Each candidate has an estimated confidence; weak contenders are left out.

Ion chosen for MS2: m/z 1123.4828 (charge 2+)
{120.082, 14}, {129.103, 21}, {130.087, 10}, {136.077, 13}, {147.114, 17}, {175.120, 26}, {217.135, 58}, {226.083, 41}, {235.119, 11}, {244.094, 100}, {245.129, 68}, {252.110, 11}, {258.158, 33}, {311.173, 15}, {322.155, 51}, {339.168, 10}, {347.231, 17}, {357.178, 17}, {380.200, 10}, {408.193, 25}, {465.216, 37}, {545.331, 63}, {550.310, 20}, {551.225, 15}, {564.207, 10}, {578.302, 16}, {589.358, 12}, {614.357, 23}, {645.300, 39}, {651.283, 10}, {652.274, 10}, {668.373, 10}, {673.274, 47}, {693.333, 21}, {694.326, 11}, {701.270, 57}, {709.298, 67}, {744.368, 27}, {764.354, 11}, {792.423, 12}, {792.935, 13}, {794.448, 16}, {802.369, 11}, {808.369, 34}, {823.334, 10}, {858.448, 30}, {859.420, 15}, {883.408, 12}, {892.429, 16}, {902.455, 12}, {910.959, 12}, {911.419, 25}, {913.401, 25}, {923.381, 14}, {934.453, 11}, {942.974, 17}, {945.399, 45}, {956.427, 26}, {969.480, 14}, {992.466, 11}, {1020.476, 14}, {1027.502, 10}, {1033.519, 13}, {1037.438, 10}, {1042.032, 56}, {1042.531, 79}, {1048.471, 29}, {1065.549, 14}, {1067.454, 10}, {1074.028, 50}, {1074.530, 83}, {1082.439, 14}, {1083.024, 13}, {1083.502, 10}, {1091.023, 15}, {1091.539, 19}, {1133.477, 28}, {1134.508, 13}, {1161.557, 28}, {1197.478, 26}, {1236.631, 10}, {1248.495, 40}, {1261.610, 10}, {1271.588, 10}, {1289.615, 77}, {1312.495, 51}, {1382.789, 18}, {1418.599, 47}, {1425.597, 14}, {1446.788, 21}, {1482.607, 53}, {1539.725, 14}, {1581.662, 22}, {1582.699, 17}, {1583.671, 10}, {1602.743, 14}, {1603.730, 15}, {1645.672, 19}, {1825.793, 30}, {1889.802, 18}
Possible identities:
* ENIPFYGIDC(+57.02)NDVGTNDM(+15.99)R	near certain
Chemical formula: C93H140N26O35S2
Precursor error: +4.2 ppm
Share of listed intensity explained: 43%
Precursor neutral mass: 2244.951 Da
Order taken from the database: E1-N2, P4-F5, N16-D17
Ions assigned:
m/z 244.094: b2+
m/z 709.298: y6+
m/z 1482.607: y13+
m/z 1312.495: y11+
m/z 322.155: y2+
m/z 1418.599: y13-CH4SO+
m/z 945.399: y16++
m/z 226.083: b2-H2O+
m/z 1248.495: y11-CH4SO+
m/z 645.300: y6-CH4SO+
m/z 465.216: internal PFYG
m/z 808.369: y7+
m/z 258.158: y2-CH4SO+
m/z 1825.793: y16-CH4SO+
m/z 1133.477: y10-CH4SO+
m/z 744.368: y7-CH4SO+
m/z 175.120: y1+
m/z 1197.478: y10+
m/z 408.193: internal PFY
m/z 913.401: y16-CH4SO++
m/z 1581.662: y14-CH4SO+
m/z 693.333: internal PFYGID
m/z 1645.672: y14+
m/z 1889.802: y16+
m/z 357.178: b3+
m/z 578.302: internal PFYGI
m/z 551.225: y4+
m/z 923.381: y8+
m/z 1425.597: y12+
m/z 120.082: Imm-F
m/z 136.077: Imm-Y
m/z 934.453: b8+
m/z 764.354: b6+
m/z 339.168: b3-H2O+
m/z 823.334: y14++
m/z 652.274: y5+
m/z 1037.438: y9+

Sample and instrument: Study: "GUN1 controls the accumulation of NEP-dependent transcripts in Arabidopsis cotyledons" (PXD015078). Derived from Arabidopsis thaliana. Sample details: strain: Col-0; genotype: wild type; material: seedlings (cotyledons); treatment: lincomycin; time: 6 days after sowing; extract: soluble protein fraction. The protease used was trypsin. Acquisition instrument: Q Exactive.